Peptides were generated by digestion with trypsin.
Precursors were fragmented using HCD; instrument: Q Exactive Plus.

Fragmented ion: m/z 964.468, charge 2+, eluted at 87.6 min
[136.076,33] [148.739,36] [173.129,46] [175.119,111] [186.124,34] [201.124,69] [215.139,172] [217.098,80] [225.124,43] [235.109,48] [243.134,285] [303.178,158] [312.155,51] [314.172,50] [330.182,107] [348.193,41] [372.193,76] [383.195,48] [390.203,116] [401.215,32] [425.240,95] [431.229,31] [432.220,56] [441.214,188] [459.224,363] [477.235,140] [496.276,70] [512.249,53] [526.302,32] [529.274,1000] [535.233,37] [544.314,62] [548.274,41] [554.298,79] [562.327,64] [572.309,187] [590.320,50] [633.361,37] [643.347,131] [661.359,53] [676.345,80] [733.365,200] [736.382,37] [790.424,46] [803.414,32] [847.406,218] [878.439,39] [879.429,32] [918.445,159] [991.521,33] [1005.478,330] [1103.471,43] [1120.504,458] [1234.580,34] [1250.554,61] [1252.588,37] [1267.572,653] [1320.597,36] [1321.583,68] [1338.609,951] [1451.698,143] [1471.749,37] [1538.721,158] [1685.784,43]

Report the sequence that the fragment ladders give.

Precursor m/z 964.468, charge 2+, neutral mass 1926.921 Da.

The y ions, taken from the C-terminus, build up from water plus a proton (19.018):
y1 175.119: +156.101 = R
y2 303.178: +128.059 = Q
y3 432.220: +129.042 = E
y4 529.274: +97.054 = P
y5 676.345: +147.071 = F
y6 733.365: +57.020 = G
y7 847.406: +114.041 = N
y8 918.445: +71.039 = A
y9 1005.478: +87.033 = S
y10 1120.504: +115.026 = D
y11 1267.572: +147.068 = F
y12 1338.609: +71.037 = A
y13 1451.698: +113.089 = L/I
y14 1538.721: +87.023 = S
y15 1685.784: +147.063 = F
The last y ion falls 242.14 short of MH+, which corresponds to perhaps E + L/I, or K + N (order unknown)

b series (read from the N-terminus; start 1.007, a proton):
b2 243.134: +242.127 = perhaps E + L/I, or K + N (order unknown)
b3 390.203: +147.069 = F
b4 477.235: +87.032 = S
b5 590.320: +113.085 = L/I
b6 661.359: +71.039 = A
b? 1252.588: +591.229 = unidentified residues

These singly charged ions give only part of the sequence: [242.127]FSLAFDSANGFPEQR. L = Leu or Ile.

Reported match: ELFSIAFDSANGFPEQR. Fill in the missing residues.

The gap of 242.127 is EL, calculated 242.127.
Whole peptide: calculated 1926.911 Da, measured 1926.921.

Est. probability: 99%
Annotated peaks: 529.27 [y4], 1338.61 [y12], 1267.57 [y11], 1120.50 [y10], 459.22 [b4-H2O], 1005.48 [y9], 243.13 [b2], 847.41 [y7], 733.37 [y6], 572.31 [b5-H2O], 215.14 [a2], 918.45 [y8], 303.18 [y2], 1538.72 [y14], 1451.70 [y13], 477.24 [b4], 643.35 [b6-H2O], 390.20 [b3], 175.12 [y1], 330.18 [LFS-H2O internal], 676.35 [y5], 217.10 [FS-H2O internal], 372.19 [b3-H2O], 201.12 [SI internal], 1321.58 [y12-NH3], 562.33 [a5], 1250.55 [y11-NH3], 432.22 [y3], 512.25 [y4-NH3], 661.36 [b6], 590.32 [b5], 235.11 [FS internal], 173.13 [SI-CO internal], 1103.47 [y10-NH3], 225.12 [b2-H2O], 1685.78 [y15], 348.19 [LFS internal], 1252.59 [b12], 633.36 [a6], 1320.60 [y12-H2O], 1234.58 [b12-H2O]